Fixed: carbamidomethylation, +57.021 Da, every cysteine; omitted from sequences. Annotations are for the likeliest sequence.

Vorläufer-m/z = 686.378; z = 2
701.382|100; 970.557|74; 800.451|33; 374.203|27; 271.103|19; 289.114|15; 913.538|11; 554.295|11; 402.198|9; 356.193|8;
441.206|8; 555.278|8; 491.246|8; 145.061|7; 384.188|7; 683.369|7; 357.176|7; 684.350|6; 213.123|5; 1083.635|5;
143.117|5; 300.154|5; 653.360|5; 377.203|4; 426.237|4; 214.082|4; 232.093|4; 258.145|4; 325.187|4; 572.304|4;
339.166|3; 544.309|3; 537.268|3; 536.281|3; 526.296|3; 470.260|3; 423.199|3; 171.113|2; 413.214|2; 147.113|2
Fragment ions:
mz,ion
147.11,y1+
377.20,y3+
491.25,y4+
701.38,y6+
800.45,y7+
913.54,y8+
970.56,y9+
1083.64,y10+
145.06,b2+
232.09,b3+
289.11,b4+
402.20,b5+
572.30,b7+
258.15,y2-H2O+
683.37,y6-H2O+
684.35,y6-NH3+
214.08,b3-H2O+
271.10,b4-H2O+
384.19,b5-H2O+
441.21,b6-H2O+
554.30,b7-H2O+
653.36,b8-H2O+
374.20,a5+
544.31,a7+
143.12,int GI-CO
171.11,int GI
325.19,int PLN
426.24,int PLNT
555.28,int PLNTE
Candidates, best first:
  SGSGIGLVPLNTEK 99%
Modified residues: none
Monoisotopic mass: 1370.7405 Da
Intensity explained: 90%
Bond coverage: 10 of 13
Protein match: Gylcosyl hydrolase 115 C-terminal domain-containing protein (SMACR_06373, A0A8S8ZMS3)
Organism: Sordaria macrospora
Order not shown by the fragments: S1-G2, P9-L10, T12-E13

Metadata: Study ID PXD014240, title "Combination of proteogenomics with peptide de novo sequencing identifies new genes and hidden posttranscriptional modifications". The sample derives from Sordaria macrospora. Conditions of this sample: strain: R19027 (wild type); genotype: wild type; genome: PRJNA391581; material: mycelium; time: 7 days; medium: BMM liquid medium; method: trypsin digestion, pH 8. Proteolytic enzyme: trypsin.